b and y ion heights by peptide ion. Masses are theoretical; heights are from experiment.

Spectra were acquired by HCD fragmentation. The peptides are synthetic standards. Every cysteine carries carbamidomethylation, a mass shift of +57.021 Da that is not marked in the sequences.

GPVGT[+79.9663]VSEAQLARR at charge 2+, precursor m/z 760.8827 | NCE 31
(155.081 : 31) <b2>
(175.119 : 37) <y1>
(254.150 : 13) <b3>
(311.171 : 6) <b4>
(465.759 : 14) <y8++>
(515.294 : 100) <y9++>
(634.311 : 15) <y11++>
(714.437 : 34) <y6>
(732.372 : 14) <y13++>
(930.512 : 33) <y8>
(1029.580 : 21) <y9>
(1267.615 : 10) <y11>

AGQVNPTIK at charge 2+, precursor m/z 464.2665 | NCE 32
(129.066 : 41) <b2>
(147.113 : 29) <y1>
(257.124 : 56) <b3>
(260.197 : 25) <y2>
(286.674 : 3) <y5++>
(356.193 : 7) <b4>
(361.245 : 11) <y3>
(400.237 : 4) <y7++>
(458.297 : 100) <y4>
(470.236 : 4) <b5>
(572.340 : 74) <y5>
(668.336 : 1) <b7>
(671.409 : 81) <y6>
(799.467 : 9) <y7>
(856.489 : 13) <y8>

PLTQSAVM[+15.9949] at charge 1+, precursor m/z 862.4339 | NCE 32
(166.053 : 70) <y1>
(211.144 : 76) <b2>
(265.122 : 70) <y2>
(312.192 : 95) <b3>
(336.159 : 15) <y3>
(423.191 : 27) <y4>
(440.250 : 100) <b4>
(527.282 : 63) <b5>
(551.249 : 15) <y5>
(598.320 : 98) <b6>
(697.388 : 56) <b7>

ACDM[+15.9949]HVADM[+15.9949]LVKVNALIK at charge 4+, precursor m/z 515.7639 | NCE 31
(147.113 : 100) <y1>
(187.144 : 9) <y3++>
(232.075 : 35) <b2>
(260.197 : 39) <y2>
(316.102 : 5) <b5++>
(347.102 : 5) <b3>
(393.266 : 17) <y7++>
(442.800 : 8) <y8++>
(458.668 : 7) <b8++>
(522.973 : 16) <y14+++>
(532.186 : 19) <b9++>
(558.361 : 19) <y5>
(571.984 : 24) <y15+++>
(572.860 : 20) <y10++>
(610.327 : 46) <y16+++>
(630.373 : 18) <y11++>
(631.196 : 17) <b5>
(657.429 : 52) <y6>
(663.670 : 85) <y17+++>
(665.892 : 40) <y12++>
(715.426 : 28) <y13++>
(783.955 : 16) <y14++>
(785.524 : 49) <y7>
(808.865 : 7) <b14++>
(844.384 : 22) <b15++>
(884.593 : 6) <y8>

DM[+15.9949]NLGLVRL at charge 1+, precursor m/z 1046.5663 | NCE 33
(263.070 : 18) <b2>
(288.203 : 23) <y2>
(377.113 : 32) <b3>
(387.271 : 14) <y3>
(490.197 : 14) <b4>
(500.355 : 9) <y4>
(547.218 : 18) <b5>
(557.377 : 23) <y5>
(660.302 : 14) <b6>
(670.461 : 27) <y6>
(759.371 : 5) <b7>
(784.504 : 41) <y7>
(915.472 : 18) <b8>
(931.539 : 100) <y8>

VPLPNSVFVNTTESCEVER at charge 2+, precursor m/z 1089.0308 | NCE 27
(175.119 : 7) <y1>
(197.128 : 20) <b2>
(310.213 : 12) <b3>
(403.230 : 3) <y3>
(521.308 : 4) <b5>
(608.340 : 7) <b6>
(692.303 : 4) <y5>
(707.409 : 12) <b7>
(779.335 : 16) <y6>
(854.477 : 9) <b8>
(908.378 : 7) <y7>
(934.428 : 100) <y16++>
(953.545 : 11) <b9>
(990.970 : 17) <y17++>
(1009.425 : 12) <y8>
(1039.497 : 19) <y18++>
(1110.473 : 13) <y9>
(1168.636 : 3) <b11>
(1224.516 : 35) <y10>
(1323.584 : 27) <y11>
(1470.653 : 50) <y12>
(1569.721 : 10) <y13>
(1656.753 : 8) <y14>
(1770.796 : 4) <y15>
(1867.849 : 18) <y16>

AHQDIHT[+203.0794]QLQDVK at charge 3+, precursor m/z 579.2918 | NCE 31
(147.113 : 29) <y1>
(181.108 : 22) <y3++>
(209.103 : 100) <b2>
(246.181 : 91) <y2>
(337.162 : 20) <b3>
(351.670 : 4) <b6++>
(361.208 : 5) <y3>
(452.189 : 32) <b4>
(489.267 : 9) <y4>
(565.273 : 14) <b5>
(602.351 : 15) <y5>
(702.332 : 17) <b6>
(730.409 : 7) <y6>

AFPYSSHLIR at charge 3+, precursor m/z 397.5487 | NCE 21
(175.119 : 1) <y1>
(219.113 : 11) <b2>
(288.203 : 2) <y2>
(356.709 : 4) <y6++>
(401.287 : 2) <y3>
(438.240 : 10) <y7++>
(486.767 : 100) <y8++>
(538.346 : 1) <y4>
(625.378 : 2) <y5>
(712.410 : 15) <y6>
(875.473 : 6) <y7>

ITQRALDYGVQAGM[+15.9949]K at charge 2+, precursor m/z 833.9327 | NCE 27
(147.113 : 20) <y1>
(294.148 : 12) <y2>
(351.170 : 24) <y3>
(422.207 : 28) <y4>
(499.299 : 12) <b4>
(550.265 : 17) <y5>
(623.333 : 9) <b11++>
(683.420 : 11) <b6>
(706.355 : 8) <y7>
(798.447 : 100) <b7>
(869.419 : 41) <y8>
(961.510 : 20) <b8>
(1018.532 : 12) <b9>
(1117.600 : 29) <b10>
(1245.659 : 35) <b11>
(1316.696 : 28) <b12>
(1373.717 : 13) <b13>

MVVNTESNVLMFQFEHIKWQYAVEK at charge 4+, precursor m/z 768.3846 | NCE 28
(147.113 : 12) <y1>
(231.116 : 81) <b2>
(276.155 : 11) <y2>
(330.185 : 12) <b3>
(375.224 : 9) <y3>
(444.228 : 5) <b4>
(446.261 : 11) <y4>
(545.275 : 5) <b5>
(609.324 : 14) <y5>
(651.354 : 9) <y10++>
(674.318 : 7) <b6>
(699.692 : 5) <y16+++>
(715.875 : 9) <y11++>
(737.383 : 14) <y6>
(789.409 : 26) <y12++>
(853.438 : 23) <y13++>
(875.393 : 16) <b8>
(914.451 : 9) <y22+++>
(923.462 : 21) <y7>
(926.973 : 63) <y14++>
(947.474 : 12) <y23+++>
(974.461 : 21) <b9>
(975.475 : 16) <b24+++>
(980.497 : 5) <y24+++>
(992.493 : 84) <y15++>
(1049.035 : 100) <y16++>
(1051.557 : 21) <y8>
(1087.545 : 7) <b10>
(1098.569 : 12) <y17++>
(1155.591 : 14) <y18++>
(1164.641 : 7) <y9>
(1199.107 : 28) <y19++>
(1263.628 : 11) <y20++>
(1301.700 : 7) <y10>
(1314.152 : 9) <y21++>
(1430.743 : 4) <y11>

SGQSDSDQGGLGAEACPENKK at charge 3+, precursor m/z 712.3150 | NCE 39
(145.061 : 38) <b2>
(147.113 : 7) <y1>
(273.119 : 21) <b3>
(275.208 : 12) <y2>
(308.177 : 5) <y5++>
(360.151 : 5) <b4>
(388.192 : 3) <y6++>
(389.251 : 26) <y3>
(475.178 : 2) <b5>
(518.293 : 5) <y4>
(523.750 : 2) <y9++>
(552.261 : 7) <y10++>
(608.803 : 2) <y11++>
(615.346 : 100) <y5>
(637.314 : 2) <y12++>
(665.825 : 5) <y13++>
(729.854 : 2) <y14++>
(775.377 : 29) <y6>
(787.367 : 2) <y15++>
(846.414 : 35) <y7>
(919.339 : 3) <b10>
(931.913 : 3) <y18++>
(975.456 : 22) <y8>
(1046.494 : 13) <y9>
(1103.515 : 43) <y10>
(1216.599 : 7) <y11>
(1273.620 : 9) <y12>
(1330.642 : 15) <y13>
(1573.728 : 2) <y15>

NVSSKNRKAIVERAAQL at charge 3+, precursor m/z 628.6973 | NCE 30
(132.102 : 2) <y1>
(214.119 : 13) <b2>
(301.151 : 3) <b3>
(457.762 : 3) <b8++>
(493.281 : 4) <b9++>
(549.823 : 3) <b10++>
(558.336 : 6) <y5>
(599.357 : 2) <b11++>
(627.886 : 2) <y11++>
(684.907 : 5) <y12++>
(687.378 : 3) <y6>
(748.955 : 5) <y13++>
(786.447 : 7) <y7>
(792.471 : 17) <y14++>
(812.966 : 2) <b15++>
(835.987 : 100) <y15++>
(876.995 : 3) <b16++>
(885.521 : 4) <y16++>
(899.531 : 4) <y8>
(970.568 : 2) <y9>
(1098.663 : 1) <y10>

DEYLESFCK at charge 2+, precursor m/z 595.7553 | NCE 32
(147.113 : 7) <y1>
(245.077 : 100) <b2>
(271.126 : 1) <y4++>
(307.143 : 50) <y2>
(392.189 : 1) <y6++>
(408.140 : 28) <b3>
(454.212 : 19) <y3>
(473.721 : 2) <y7++>
(521.224 : 3) <b4>
(541.244 : 49) <y4>
(670.286 : 72) <y5>
(783.371 : 57) <y6>
(946.434 : 40) <y7>

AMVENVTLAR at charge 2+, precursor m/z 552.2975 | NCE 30
(175.119 : 8) <y1>
(203.085 : 60) <b2>
(246.156 : 8) <y2>
(302.153 : 12) <b3>
(359.240 : 9) <y3>
(401.725 : 2) <y7++>
(431.196 : 2) <b4>
(451.259 : 5) <y8++>
(460.288 : 49) <y4>
(516.779 : 1) <y9++>
(545.239 : 2) <b5>
(559.356 : 21) <y5>
(644.307 : 2) <b6>
(673.399 : 66) <y6>
(802.442 : 100) <y7>
(858.439 : 1) <b8>
(901.510 : 85) <y8>
(1032.551 : 1) <y9>